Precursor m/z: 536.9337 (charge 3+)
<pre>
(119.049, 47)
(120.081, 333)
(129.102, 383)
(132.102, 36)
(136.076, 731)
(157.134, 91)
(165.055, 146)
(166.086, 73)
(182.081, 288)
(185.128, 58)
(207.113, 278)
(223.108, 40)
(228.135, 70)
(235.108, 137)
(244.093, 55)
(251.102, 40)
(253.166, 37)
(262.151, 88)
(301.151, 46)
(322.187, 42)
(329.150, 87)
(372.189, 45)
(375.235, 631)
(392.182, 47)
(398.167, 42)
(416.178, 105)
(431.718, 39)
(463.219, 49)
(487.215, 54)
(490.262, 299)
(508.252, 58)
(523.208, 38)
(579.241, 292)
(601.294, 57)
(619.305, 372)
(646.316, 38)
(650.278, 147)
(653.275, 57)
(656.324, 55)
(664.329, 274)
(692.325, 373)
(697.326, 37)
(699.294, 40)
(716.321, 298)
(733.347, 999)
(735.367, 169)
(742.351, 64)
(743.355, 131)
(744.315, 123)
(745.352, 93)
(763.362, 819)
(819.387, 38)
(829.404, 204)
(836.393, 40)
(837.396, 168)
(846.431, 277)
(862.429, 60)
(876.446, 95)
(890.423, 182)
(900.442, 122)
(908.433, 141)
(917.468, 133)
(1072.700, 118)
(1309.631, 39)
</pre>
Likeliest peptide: DGKDYIALNEDLRS
Estimated probability: 50%
Alternative assignments: DGKDYLALNEDLRS - 50%
These differ only by I and L, which have the same mass.
Observed mass: 1607.779 Da
Interpreted peaks for the first candidate: 136.076 = imm. Y | 157.134 = IA-CO internal | 185.128 = IA internal | 228.135 = LN internal | 244.093 = NE internal | 262.151 = y2 | 301.151 = b3 | 375.235 = y3 | 392.182 = DYI internal | 398.167 = b4-H2O | 416.178 = b4 | 463.219 = DYIA internal | 490.262 = y4 | 579.241 = b5 | 601.294 = y5-H2O | 619.305 = y5 | 646.316 = y11-NH3²⁺ | 664.329 = a6 | 692.325 = b6 | 716.321 = y6-NH3 | 733.347 = y6 | 735.367 = a7 | 745.352 = b7-H2O | 763.362 = b7 | 829.404 = y7-NH3 | 846.431 = y7 | 876.446 = b8 | 900.442 = y8-NH3 | 917.468 = y8

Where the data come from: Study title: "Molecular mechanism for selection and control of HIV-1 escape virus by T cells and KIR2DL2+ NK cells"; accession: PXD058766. Species in the dataset: Homo sapiens and Human immunodeficiency virus 1. Sample conditions: strain: CD4.221-C*12:02; material: B lymphoblastoid cells; treatment: HIV-1 NL4-3 PolV472A infection; genotype: virus Pol V472A mutant; time: 3 days post infection; extract: HLA class I peptides (W6/32 immunoprecipitation); fraction: even fraction pool. Protease digestion: not performed. Mass spectrometer: Q Exactive HF.